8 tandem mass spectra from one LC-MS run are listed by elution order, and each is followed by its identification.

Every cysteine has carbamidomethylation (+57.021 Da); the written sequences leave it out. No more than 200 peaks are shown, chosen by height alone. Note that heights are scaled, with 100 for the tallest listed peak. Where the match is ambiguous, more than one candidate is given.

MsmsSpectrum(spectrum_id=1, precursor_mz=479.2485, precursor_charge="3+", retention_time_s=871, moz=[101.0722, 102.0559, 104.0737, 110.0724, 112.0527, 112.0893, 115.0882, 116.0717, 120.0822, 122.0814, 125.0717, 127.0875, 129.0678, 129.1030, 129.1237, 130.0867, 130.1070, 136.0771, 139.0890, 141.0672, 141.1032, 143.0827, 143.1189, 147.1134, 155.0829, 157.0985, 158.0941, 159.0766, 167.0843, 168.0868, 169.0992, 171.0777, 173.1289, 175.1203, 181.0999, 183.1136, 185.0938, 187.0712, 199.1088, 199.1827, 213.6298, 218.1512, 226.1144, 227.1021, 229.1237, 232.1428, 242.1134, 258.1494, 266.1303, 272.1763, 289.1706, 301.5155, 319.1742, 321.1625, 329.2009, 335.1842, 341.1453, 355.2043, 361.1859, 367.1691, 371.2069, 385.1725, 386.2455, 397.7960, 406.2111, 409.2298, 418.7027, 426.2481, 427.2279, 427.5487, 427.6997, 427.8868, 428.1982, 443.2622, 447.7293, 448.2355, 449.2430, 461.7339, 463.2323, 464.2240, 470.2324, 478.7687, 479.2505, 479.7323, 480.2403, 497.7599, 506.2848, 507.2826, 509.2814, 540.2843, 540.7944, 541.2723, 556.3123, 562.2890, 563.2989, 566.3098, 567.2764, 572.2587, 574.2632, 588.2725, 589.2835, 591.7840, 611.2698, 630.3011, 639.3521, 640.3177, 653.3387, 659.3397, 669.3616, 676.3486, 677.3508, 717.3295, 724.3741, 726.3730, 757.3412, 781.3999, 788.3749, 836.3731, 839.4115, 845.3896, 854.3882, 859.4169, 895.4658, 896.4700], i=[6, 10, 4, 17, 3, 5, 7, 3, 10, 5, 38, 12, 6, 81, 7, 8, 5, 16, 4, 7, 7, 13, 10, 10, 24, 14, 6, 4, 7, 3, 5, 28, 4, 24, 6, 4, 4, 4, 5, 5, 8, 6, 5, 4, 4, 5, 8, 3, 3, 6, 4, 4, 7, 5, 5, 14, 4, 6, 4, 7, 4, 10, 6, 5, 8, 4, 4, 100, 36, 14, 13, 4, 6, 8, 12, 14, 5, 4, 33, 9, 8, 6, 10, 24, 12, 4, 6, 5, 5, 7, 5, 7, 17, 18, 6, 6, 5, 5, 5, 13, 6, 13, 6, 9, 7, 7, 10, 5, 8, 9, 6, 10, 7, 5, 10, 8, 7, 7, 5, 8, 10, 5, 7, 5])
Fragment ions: 175.12 y1, 272.18 y2, 329.20 y3, 426.25 y4, 213.63 y4++, 669.36 y6, 335.18 y6++, 591.78 y11++, 640.32 y12++, 157.10 b2, 541.27 b6, 895.47 b9, 448.24 b9++, 158.09 y1-NH3, 409.23 y4-NH3, 781.40 y7-NH3, 139.09 b2-H2O, 574.26 b12-NH3++, 129.10 a2, 479.25 precursor+++, 385.17 internal PGTE, 611.27 internal PGTEPE, 102.06 Imm-E, 112.09 Imm-R-NH3, 130.11 a2 13C, 896.47 b9 13C
Shortlist:
  GVPGTEPEKDPGPR	firm
Calculated monoisotopic mass: 1434.7103 Da | Species: Homo sapiens

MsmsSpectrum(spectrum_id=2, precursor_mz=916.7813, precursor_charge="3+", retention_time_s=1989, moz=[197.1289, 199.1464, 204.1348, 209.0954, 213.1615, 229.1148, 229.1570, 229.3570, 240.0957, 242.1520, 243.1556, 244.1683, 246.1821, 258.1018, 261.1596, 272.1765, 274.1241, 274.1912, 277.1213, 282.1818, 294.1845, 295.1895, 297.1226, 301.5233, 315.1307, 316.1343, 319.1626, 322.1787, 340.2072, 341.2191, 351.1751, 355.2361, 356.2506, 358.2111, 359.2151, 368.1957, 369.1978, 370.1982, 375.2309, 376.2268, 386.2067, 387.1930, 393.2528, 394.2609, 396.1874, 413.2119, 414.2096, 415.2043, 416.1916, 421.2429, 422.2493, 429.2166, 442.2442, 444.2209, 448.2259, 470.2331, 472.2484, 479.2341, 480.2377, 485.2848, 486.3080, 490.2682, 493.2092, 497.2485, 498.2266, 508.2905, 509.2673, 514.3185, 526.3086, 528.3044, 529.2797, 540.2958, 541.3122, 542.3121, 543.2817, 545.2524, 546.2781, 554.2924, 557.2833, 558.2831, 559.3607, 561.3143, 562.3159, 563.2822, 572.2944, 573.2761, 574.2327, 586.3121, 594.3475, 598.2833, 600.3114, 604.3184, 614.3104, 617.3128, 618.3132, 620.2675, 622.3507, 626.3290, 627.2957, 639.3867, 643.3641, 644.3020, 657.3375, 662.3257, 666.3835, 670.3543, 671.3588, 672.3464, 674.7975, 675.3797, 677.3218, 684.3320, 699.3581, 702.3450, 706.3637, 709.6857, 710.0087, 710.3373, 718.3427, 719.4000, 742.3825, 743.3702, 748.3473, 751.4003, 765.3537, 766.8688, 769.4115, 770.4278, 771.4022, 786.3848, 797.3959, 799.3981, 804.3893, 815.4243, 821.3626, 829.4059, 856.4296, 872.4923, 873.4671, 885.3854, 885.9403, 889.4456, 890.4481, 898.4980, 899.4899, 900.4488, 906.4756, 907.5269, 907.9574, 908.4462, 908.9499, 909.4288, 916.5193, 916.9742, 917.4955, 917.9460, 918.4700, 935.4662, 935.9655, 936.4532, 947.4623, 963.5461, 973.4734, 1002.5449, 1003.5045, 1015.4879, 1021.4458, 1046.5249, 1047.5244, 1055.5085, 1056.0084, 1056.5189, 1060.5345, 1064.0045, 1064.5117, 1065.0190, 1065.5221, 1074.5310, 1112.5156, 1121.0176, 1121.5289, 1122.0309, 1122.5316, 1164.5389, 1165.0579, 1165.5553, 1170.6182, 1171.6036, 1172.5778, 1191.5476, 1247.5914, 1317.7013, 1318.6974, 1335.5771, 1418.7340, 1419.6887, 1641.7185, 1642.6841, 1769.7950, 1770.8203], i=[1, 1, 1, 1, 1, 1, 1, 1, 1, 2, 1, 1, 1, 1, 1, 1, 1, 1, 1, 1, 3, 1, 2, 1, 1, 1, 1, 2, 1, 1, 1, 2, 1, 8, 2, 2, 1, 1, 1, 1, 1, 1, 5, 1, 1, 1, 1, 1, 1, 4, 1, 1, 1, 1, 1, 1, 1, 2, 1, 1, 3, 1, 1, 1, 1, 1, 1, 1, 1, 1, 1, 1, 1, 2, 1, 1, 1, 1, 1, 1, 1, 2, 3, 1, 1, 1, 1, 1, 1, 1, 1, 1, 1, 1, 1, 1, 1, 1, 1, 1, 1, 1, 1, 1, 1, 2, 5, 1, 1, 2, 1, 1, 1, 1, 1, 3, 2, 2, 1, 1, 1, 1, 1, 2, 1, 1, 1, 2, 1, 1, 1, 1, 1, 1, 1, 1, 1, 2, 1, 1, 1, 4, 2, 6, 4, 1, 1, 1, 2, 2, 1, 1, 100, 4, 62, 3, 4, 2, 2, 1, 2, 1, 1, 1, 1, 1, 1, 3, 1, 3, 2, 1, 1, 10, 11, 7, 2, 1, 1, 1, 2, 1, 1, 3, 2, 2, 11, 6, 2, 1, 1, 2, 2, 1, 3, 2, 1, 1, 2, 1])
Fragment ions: 204.13 y2, 261.16 y3, 358.21 y4, 486.31 y5, 872.49 y8, 742.38 y14++, 799.40 y15++, 856.43 y16++, 935.47 y18++, 1015.49 y19++, 1064.00 y20++, 1121.02 y21++, 1164.54 y22++, 209.10 b2, 322.18 b3, 421.24 b4, 1055.51 y20-NH3++, 1112.52 y21-NH3++, 490.27 b5-H2O, 604.32 b6-H2O, 702.35 b7-NH3, 294.18 a3, 393.25 a4, 295.19 a3 13C, 359.22 y4 13C, 422.25 b4 13C, 935.97 y18++ 13C, 1056.01 y20-NH3++ 13C, 1056.52 y20-NH3++ 13C2, 1064.51 y20++ 13C, 1065.02 y20++ 13C2, 1065.52 y20++ 13C3, 1121.53 y21++ 13C, 1122.03 y21++ 13C2, 1122.53 y21++ 13C3
Shortlist:
  (pyro)-QPIVSNPCGTNNGGCSHLCLIKPGGK	good
Calculated monoisotopic mass: 2747.2942 Da | Species: Homo sapiens

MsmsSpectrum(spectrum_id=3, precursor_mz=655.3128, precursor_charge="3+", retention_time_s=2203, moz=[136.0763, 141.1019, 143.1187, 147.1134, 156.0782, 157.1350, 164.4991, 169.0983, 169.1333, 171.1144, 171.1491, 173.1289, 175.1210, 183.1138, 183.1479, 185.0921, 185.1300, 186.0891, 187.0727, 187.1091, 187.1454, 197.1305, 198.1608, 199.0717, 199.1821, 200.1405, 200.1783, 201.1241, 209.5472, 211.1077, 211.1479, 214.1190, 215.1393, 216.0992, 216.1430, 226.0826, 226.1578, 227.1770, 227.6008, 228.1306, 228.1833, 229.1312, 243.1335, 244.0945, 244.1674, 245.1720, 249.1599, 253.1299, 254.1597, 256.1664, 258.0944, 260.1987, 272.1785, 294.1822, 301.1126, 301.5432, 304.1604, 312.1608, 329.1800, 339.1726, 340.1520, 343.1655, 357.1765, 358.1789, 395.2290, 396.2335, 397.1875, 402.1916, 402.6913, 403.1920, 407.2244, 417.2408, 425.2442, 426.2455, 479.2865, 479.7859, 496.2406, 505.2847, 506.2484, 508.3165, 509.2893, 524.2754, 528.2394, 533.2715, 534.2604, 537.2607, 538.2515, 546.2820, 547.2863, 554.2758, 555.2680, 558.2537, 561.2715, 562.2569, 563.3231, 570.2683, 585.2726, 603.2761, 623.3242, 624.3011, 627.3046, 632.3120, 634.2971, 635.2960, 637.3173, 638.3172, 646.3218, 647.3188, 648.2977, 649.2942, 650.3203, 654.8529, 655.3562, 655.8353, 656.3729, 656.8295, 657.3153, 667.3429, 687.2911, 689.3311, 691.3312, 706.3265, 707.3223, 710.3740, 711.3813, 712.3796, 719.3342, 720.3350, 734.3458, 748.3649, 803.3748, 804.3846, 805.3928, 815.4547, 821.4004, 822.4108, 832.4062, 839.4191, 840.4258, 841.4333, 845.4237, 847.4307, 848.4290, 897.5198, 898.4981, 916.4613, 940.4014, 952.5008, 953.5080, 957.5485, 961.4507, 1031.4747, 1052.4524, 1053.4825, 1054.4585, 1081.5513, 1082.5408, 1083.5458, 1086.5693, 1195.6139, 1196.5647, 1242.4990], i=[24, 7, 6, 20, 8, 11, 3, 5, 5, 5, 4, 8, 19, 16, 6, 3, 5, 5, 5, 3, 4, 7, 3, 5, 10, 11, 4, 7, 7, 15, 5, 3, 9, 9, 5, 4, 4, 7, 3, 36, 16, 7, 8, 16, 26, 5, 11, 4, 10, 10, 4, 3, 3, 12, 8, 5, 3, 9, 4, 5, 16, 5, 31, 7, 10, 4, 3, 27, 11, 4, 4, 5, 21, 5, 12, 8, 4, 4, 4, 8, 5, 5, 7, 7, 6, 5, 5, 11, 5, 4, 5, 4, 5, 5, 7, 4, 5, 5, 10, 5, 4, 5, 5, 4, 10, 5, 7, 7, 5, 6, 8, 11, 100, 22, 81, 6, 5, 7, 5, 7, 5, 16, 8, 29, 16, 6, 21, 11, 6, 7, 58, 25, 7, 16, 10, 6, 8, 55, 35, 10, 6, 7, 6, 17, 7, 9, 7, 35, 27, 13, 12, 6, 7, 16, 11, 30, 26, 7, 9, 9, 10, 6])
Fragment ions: 175.12 y1, 304.16 y2, 417.24 y3, 546.28 y4, 706.33 y5, 803.37 y6, 402.19 y6++, 916.46 y7, 1031.47 y8, 649.29 b5, 748.36 b6, 249.16 a2, 136.08 Imm-Y, 402.69 y6++ 13C, 403.19 y6++ 13C2, 547.29 y4 13C, 804.38 y6 13C, 805.39 y6 13C2
Shortlist:
  YLEDQVNADLPCEIER	firm
Calculated monoisotopic mass: 1962.8993 Da | Species: Homo sapiens
Likely interfering peptide: LNELESDLTFK, charge 2, m/z 654.84; its peaks: 147.11 y1, 294.18 y2, 357.18 b3, 395.23 y3, 508.32 y4, 710.37 y6, 839.42 y7, 952.50 y8, 1081.55 y9

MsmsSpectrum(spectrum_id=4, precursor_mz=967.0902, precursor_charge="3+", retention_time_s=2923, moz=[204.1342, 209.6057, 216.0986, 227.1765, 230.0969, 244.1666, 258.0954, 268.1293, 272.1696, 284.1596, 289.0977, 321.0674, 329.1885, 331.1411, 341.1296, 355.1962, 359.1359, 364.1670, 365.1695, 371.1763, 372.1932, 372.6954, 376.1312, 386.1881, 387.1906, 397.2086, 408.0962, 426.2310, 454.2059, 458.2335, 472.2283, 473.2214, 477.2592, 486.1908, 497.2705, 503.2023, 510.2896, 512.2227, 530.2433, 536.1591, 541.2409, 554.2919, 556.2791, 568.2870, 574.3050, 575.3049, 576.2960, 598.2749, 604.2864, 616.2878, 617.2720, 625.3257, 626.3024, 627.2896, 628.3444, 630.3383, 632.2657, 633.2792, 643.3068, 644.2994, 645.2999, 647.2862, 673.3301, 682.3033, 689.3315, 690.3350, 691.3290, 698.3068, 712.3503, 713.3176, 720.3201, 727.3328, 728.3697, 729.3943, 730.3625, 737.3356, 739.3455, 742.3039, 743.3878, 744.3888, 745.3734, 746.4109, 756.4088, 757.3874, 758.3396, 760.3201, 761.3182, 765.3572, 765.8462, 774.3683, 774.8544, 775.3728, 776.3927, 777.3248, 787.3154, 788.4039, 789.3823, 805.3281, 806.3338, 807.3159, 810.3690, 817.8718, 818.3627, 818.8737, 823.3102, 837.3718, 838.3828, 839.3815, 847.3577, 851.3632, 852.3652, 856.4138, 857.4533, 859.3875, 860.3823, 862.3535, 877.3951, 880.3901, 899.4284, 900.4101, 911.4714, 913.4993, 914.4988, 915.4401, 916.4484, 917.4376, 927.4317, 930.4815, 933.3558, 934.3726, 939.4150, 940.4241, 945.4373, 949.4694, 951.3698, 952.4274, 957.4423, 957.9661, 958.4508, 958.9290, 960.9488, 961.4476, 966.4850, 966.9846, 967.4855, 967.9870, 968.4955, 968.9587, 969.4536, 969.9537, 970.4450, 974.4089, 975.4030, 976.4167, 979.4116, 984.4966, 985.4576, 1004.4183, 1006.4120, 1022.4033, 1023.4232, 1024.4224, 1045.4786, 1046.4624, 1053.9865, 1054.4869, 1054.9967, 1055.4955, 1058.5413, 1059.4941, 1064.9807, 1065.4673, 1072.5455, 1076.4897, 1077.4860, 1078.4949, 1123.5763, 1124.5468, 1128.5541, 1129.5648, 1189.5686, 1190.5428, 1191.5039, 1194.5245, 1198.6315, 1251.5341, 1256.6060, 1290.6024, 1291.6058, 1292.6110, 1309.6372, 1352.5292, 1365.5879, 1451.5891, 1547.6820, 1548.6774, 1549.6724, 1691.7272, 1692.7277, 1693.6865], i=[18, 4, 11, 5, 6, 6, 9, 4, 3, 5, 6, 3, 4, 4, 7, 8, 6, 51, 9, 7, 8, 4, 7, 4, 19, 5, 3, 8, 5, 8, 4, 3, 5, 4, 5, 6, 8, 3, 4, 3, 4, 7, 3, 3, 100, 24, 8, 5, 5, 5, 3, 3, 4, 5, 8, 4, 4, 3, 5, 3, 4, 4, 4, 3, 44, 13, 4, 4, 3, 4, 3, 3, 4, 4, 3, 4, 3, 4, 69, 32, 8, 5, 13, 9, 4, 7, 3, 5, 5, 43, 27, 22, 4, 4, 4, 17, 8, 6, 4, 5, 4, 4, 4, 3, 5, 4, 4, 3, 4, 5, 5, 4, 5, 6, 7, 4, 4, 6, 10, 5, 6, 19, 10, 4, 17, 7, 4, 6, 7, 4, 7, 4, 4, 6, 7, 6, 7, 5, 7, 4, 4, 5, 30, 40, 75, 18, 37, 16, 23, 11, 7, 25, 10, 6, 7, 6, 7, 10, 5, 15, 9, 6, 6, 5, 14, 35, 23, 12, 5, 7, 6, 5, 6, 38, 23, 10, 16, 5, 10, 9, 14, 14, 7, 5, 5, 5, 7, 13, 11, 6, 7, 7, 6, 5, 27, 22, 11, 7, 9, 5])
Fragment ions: 204.13 y2, 364.17 y3, 477.26 y4, 574.31 y5, 689.33 y6, 788.40 y7, 916.45 y8, 1076.49 y9, 1189.57 y10, 1290.60 y11, 1547.68 y13, 774.37 y13++, 817.87 y14++, 1691.73 y15, 939.42 y16++, 216.10 b2, 376.13 b3, 536.16 b4, 823.31 b7, 951.37 b9, 1022.40 b10, 1352.53 b13, 386.19 y7-NH3++, 899.43 y8-NH3, 530.24 y9-NH3++, 765.36 y13-H2O++, 765.85 y13-NH3++, 837.37 y15-H2O++, 933.36 b9-H2O, 289.10 internal QC, 321.07 internal CC, 331.14 internal WGS, 371.18 internal PIC, 365.17 y3 13C, 575.30 y5 13C, 690.34 y6 13C, 1077.49 y9 13C, 1078.49 y9 13C2, 1291.61 y11 13C, 1292.61 y11 13C2, 1548.68 y13 13C, 1549.67 y13 13C2, 1692.73 y15 13C
Shortlist:
  SQCCSSLGAAWGSPCTLCQVDPICGK	firm
Calculated monoisotopic mass: 2898.2227 Da | Species: Homo sapiens

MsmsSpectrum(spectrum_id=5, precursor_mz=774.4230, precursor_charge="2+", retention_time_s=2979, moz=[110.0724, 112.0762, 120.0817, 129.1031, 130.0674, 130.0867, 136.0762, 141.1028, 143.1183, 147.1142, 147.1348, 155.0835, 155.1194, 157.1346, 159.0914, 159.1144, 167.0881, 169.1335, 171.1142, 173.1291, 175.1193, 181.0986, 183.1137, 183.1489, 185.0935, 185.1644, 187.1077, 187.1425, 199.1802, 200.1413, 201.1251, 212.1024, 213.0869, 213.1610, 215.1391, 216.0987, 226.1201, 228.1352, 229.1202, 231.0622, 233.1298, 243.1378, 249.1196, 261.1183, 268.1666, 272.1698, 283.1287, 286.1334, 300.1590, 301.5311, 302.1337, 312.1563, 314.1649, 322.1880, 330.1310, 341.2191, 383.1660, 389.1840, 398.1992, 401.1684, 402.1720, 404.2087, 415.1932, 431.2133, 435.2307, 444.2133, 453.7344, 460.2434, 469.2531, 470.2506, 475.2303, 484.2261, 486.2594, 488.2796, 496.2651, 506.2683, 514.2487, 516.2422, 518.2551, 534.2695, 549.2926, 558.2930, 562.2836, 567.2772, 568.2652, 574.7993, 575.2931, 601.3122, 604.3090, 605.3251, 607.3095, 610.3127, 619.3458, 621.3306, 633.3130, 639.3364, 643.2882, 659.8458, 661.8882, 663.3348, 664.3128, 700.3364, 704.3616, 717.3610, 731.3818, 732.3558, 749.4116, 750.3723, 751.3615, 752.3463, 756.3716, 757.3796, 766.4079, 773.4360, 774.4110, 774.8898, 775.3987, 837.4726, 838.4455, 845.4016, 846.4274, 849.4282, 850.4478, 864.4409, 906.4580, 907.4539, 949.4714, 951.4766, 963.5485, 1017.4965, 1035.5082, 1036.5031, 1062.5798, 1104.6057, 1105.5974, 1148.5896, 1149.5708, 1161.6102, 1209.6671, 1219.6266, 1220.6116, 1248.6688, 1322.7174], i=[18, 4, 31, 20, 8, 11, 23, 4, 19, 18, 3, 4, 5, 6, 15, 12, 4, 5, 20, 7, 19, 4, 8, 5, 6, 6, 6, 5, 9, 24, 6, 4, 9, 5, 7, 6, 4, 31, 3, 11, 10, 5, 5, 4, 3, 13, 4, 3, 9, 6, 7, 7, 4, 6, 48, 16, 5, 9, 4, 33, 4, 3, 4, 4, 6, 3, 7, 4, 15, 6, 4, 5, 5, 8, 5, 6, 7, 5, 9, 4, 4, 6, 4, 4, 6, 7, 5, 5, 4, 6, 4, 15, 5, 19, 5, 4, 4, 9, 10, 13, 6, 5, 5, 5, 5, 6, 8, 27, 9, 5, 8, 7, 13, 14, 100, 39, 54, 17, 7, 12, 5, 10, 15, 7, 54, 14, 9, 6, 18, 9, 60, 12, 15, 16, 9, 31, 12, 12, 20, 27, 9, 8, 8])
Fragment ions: 175.12 y1, 272.17 y2, 435.23 y3, 506.27 y4, 619.35 y5, 766.41 y6, 837.47 y7, 1104.61 y10, 1248.67 y12, 171.11 b2, 300.16 b3, 444.21 b5, 749.41 y6-NH3, 143.12 a2, 774.41 precursor++, 120.08 Imm-F, 136.08 Imm-Y
Shortlist:
  VAESGPGLAFIAYPR	firm
Calculated monoisotopic mass: 1546.8144 Da

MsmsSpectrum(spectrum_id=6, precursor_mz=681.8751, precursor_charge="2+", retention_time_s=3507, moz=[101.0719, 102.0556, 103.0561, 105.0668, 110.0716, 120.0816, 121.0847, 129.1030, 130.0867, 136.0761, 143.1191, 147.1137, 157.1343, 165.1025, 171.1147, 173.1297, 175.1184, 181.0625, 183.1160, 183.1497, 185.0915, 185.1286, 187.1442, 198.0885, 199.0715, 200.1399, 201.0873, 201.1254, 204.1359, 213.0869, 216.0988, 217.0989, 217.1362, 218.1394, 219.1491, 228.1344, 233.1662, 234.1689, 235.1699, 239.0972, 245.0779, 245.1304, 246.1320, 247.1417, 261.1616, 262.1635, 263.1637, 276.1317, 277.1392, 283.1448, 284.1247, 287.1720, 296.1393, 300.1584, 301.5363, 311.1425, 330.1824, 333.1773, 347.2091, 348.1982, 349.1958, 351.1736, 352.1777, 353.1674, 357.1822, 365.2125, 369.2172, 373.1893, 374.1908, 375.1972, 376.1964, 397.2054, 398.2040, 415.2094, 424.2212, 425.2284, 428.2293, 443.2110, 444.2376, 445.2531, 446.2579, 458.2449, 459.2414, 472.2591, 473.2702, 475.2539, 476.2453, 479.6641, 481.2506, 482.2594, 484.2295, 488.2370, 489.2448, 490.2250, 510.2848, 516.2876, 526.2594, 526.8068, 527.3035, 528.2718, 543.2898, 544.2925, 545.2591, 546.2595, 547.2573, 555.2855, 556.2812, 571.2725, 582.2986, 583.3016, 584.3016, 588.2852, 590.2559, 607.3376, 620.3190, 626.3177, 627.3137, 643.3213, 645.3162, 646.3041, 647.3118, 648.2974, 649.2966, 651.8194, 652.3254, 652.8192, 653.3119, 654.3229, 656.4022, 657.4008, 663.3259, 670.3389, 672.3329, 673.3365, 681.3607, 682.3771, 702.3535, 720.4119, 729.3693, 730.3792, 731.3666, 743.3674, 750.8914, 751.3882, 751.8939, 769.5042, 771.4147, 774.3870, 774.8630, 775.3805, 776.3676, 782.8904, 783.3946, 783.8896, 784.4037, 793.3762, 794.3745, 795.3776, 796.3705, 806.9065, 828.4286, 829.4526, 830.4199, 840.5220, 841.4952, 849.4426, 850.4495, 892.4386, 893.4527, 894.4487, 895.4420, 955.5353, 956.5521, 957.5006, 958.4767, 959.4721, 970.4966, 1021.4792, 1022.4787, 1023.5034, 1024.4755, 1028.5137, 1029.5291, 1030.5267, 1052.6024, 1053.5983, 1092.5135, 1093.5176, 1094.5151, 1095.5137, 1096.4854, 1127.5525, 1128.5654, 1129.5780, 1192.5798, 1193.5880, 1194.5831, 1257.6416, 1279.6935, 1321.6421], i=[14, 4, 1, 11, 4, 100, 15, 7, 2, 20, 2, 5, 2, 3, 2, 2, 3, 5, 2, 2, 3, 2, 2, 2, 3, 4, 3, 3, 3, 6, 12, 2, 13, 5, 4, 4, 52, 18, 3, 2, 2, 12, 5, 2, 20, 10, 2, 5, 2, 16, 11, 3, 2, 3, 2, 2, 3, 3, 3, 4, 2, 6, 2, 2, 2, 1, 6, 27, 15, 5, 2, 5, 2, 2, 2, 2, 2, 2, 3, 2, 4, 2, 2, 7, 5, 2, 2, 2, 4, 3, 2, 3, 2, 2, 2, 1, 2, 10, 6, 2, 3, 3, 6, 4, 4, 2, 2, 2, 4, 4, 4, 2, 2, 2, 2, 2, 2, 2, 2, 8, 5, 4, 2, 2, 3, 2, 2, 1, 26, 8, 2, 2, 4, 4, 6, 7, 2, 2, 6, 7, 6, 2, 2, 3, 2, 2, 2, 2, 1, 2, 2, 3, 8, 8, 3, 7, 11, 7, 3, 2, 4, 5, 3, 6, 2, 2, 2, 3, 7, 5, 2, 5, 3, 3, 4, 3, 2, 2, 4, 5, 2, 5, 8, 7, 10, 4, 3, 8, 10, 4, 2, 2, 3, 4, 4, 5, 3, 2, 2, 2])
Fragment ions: 147.11 y1, 333.18 y3, 446.26 y4, 656.40 y6, 840.52 y8, 955.54 y9, 1052.60 y10, 526.81 y10++, 311.14 b2, 129.10 y1-H2O, 130.09 y1-NH3, 283.14 a2, 284.12 internal PDA, 300.16 internal DAI, 102.06 Imm-E, 120.08 Imm-F, 136.08 Imm-Y, 121.08 Imm-F 13C, 527.30 y10++ 13C, 657.40 y6 13C, 1053.60 y10 13C
Shortlist:
  YFPDAIPLIGEK	firm
Calculated monoisotopic mass: 1361.7231 Da | Species: Homo sapiens
Likely interfering peptide: FLSQPFQVAEVFTGHM(ox)GK, charge 3, m/z 680.35; its peaks: 204.14 y2, 261.16 b2, 351.17 y3, 646.30 y6, 892.44 y8, 1021.48 y9, 1092.51 y10

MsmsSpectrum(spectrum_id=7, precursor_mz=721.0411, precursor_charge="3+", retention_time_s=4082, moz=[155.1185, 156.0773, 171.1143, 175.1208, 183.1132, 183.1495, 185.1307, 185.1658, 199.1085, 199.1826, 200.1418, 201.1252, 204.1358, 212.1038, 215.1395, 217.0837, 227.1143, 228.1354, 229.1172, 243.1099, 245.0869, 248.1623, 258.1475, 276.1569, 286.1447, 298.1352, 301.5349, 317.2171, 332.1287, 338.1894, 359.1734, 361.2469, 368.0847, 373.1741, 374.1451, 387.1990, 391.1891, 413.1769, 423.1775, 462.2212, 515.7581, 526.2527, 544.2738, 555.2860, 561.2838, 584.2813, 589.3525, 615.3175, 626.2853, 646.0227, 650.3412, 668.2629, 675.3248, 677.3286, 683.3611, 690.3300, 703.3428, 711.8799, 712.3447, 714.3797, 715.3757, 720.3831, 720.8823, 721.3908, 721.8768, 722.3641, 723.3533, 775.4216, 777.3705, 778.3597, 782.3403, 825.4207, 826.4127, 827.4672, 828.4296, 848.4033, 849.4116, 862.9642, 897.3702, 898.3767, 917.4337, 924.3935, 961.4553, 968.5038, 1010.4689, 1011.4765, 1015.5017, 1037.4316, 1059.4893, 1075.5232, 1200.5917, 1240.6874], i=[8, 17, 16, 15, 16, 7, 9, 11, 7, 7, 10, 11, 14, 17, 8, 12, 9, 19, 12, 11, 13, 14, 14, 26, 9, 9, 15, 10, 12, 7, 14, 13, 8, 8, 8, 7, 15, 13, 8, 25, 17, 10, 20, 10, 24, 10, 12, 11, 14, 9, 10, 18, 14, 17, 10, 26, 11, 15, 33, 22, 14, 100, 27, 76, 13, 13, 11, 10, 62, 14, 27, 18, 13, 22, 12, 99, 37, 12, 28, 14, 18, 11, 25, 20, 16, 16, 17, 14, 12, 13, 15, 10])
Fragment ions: 276.16 y2, 391.19 y3, 462.22 y4, 561.28 y5, 690.33 y6, 777.37 y7, 848.40 y8, 1075.52 y10, 171.11 b2, 615.32 b6, 714.38 b7, 827.47 b8, 1200.59 b12, 258.15 y2-H2O, 373.17 y3-H2O, 1015.50 y20-H2O++, 243.11 internal GAN, 332.13 internal PM(ox)S, 675.32 internal PM(ox)SVLM, 849.41 y8 13C
Shortlist:
  LGIPM(ox)SVLMGANIASEVADEK	firm
Calculated monoisotopic mass: 2160.0806 Da | Species: Homo sapiens

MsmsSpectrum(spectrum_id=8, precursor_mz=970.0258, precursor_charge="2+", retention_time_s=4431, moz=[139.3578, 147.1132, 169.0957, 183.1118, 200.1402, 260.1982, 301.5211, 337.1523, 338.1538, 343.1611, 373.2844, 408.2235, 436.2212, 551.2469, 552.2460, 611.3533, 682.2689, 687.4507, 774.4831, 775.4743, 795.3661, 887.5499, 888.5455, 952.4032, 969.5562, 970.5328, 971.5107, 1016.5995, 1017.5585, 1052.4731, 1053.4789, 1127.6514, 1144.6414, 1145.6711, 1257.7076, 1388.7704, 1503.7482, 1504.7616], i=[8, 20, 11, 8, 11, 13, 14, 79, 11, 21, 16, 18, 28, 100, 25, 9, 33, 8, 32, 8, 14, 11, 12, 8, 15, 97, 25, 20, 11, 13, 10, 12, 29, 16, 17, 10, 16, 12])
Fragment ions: 147.11 y1, 260.20 y2, 373.28 y3, 687.45 y6, 774.48 y7, 887.55 y8, 1016.60 y9, 1144.64 y10, 1388.77 y12, 337.15 b3, 436.22 b4, 551.25 b5, 795.37 b7, 1052.47 b9, 1127.65 y10-NH3, 408.22 a4, 343.16 internal QVD, 338.15 b3 13C, 552.25 b5 13C, 888.55 y8 13C, 1053.48 b9 13C
Shortlist:
  (pyro)-QPQVDMLQEISNSLLIK	firm
Calculated monoisotopic mass: 1938.0132 Da | Species: Homo sapiens

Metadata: Biological source: Homo sapiens. Sample conditions: material: kidney biopsy, formalin-fixed paraffin-embedded; clinical group: focal segmental glomerulosclerosis (children). Digestion was done with trypsin. Peptides were fragmented with HCD and the spectra were recorded on Q Exactive HF.